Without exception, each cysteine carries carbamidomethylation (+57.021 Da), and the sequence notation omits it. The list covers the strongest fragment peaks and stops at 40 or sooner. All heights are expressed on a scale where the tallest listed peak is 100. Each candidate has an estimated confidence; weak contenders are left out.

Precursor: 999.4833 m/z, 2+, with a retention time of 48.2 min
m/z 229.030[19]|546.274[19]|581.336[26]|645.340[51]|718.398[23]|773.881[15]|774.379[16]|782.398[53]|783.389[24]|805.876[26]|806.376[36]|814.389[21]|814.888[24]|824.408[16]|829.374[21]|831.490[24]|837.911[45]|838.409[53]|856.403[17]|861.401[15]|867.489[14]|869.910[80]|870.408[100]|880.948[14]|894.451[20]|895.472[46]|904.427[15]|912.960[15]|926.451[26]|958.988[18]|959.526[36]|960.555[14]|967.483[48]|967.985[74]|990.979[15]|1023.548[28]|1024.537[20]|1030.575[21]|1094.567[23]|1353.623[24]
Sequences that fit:
- M(+15.99)REIVHIQAGQCGNQIGA [tentative]
- M(+15.99)REIVHLQAGQCGNQIGA [tentative]
Neutral mass: 1996.952 Da
Peak annotations under the best match:
y13: 1353.623
y15^2: 783.389
b4: 546.274
b5: 645.340
b6: 782.398
b7: 895.472
b8: 1023.548
b9: 1094.567
b14^2: 805.876
b15^2: 869.910
b16^2: 926.451
b5-64: 581.336
b6-64: 718.398
b9-64: 1030.575
b15-17^2: 861.401
a7: 867.489
precursor-64^2: 967.483
precursor-17^2: 990.979
b14^2+i: 806.376
b15^2+i: 870.408
precursor-64^2+i: 967.985

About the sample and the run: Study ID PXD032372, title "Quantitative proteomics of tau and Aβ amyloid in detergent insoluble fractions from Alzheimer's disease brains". In terms of species, the sample is from Homo sapiens. Experimental condition: material: frontal cortex; clinical group: Alzheimer's disease. Digestion: Lys-N. The instrument in this experiment was Orbitrap Eclipse; ions were fragmented by HCD.